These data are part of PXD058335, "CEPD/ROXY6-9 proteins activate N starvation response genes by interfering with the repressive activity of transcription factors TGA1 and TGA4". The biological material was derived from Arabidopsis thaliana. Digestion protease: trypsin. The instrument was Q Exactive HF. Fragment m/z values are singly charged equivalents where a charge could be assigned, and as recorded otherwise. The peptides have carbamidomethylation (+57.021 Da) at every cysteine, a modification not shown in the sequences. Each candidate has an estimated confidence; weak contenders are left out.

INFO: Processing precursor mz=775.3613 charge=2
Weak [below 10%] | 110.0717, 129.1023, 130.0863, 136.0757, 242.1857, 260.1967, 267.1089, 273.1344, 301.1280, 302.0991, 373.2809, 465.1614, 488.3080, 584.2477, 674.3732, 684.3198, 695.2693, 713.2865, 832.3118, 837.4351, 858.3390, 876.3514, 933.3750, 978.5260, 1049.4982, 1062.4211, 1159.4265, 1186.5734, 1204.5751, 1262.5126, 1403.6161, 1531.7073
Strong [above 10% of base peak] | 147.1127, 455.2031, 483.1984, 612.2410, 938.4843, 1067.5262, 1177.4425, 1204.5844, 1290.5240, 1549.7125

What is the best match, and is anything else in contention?
* [Gln->pyro-Glu]-QAYHETYGEDLLK, probability 99%

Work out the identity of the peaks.
imm(H) at 110.0717 | y1-H2O at 129.1023 | y1-NH3 at 130.0863 | imm(Y) at 136.0757 | y1 at 147.1127 | y2-H2O at 242.1857 | y2 at 260.1967 | HE internal at 267.1089 | YH-CO internal at 273.1344 | YH internal at 301.1280 | GED internal at 302.0991 | y3 at 373.2809 | a4 at 455.2031 | YGED internal at 465.1614 | b4 at 483.1984 | y4 at 488.3080 | a5 at 584.2477 | b5 at 612.2410 | y6 at 674.3732 | b6 at 713.2865 | y7 at 837.4351 | b7-H2O at 858.3390 | b7 at 876.3514 | b8 at 933.3750 | y8 at 938.4843 | b9 at 1062.4211 | y9 at 1067.5262 | b10-H2O at 1159.4265 | b10 at 1177.4425 | y10-H2O at 1186.5734 | y10 at 1204.5844 | b11 at 1290.5240 | b12 at 1403.6161 | p at 1549.7125

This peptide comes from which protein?
Annexin D1 (ANN1, Q9SYT0), residues 51 to 63.